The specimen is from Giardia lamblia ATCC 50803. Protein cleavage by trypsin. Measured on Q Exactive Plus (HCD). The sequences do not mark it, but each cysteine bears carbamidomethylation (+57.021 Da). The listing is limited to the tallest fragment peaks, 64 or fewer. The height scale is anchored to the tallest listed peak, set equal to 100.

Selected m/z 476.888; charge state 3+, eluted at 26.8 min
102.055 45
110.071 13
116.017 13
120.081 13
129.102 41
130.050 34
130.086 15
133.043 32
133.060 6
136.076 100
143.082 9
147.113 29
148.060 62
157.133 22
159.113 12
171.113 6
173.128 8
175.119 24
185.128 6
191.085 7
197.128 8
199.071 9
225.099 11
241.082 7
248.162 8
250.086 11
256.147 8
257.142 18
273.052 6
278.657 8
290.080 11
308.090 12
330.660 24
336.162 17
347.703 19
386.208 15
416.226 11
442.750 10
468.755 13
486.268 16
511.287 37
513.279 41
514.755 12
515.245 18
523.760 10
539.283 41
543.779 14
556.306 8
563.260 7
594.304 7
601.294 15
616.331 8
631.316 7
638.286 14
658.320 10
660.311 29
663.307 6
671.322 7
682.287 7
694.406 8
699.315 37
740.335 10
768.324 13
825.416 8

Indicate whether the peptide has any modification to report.
No, none.

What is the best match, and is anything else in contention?
SHIDQGYDPSGPR
Match confidence: 99%

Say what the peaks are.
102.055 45 ?
110.071 13 immonium H
116.017 13 ?
120.081 13 ?
129.102 41 ?
130.050 34 ?
130.086 15 ?
133.043 32 ?
133.060 6 ?
136.076 100 immonium Y
143.082 9 ?
147.113 29 ?
148.060 62 ?
157.133 22 ?
159.113 12 ?
171.113 6 ?
173.128 8 ?
175.119 24 y(1)
185.128 6 ?
191.085 7 ?
197.128 8 ?
199.071 9 ?
225.099 11 b(2)
241.082 7 ?
248.162 8 ?
250.086 11 ?
256.147 8 ?
257.142 18 y(5)^2+
273.052 6 ?
278.657 8 ?
290.080 11 ?
308.090 12 ?
330.660 24 ?
336.162 17 ?
347.703 19 ?
386.208 15 ?
416.226 11 y(4)
442.750 10 ?
468.755 13 ?
486.268 16 ?
511.287 37 ?
513.279 41 y(5)
514.755 12 ?
515.245 18 ?
523.760 10 ?
539.283 41 ?
543.779 14 ?
556.306 8 ?
563.260 7 b(5)-H2O
594.304 7 ?
601.294 15 ?
616.331 8 ?
631.316 7 ?
638.286 14 b(6)
658.320 10 ?
660.311 29 ?
663.307 6 ?
671.322 7 ?
682.287 7 ?
694.406 8 ?
699.315 37 ?
740.335 10 ?
768.324 13 ?
825.416 8 ?

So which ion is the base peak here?
The m/z 136.076 peak is immonium Y, meaning the immonium ion of tyrosine.

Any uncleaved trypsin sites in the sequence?
No site was missed.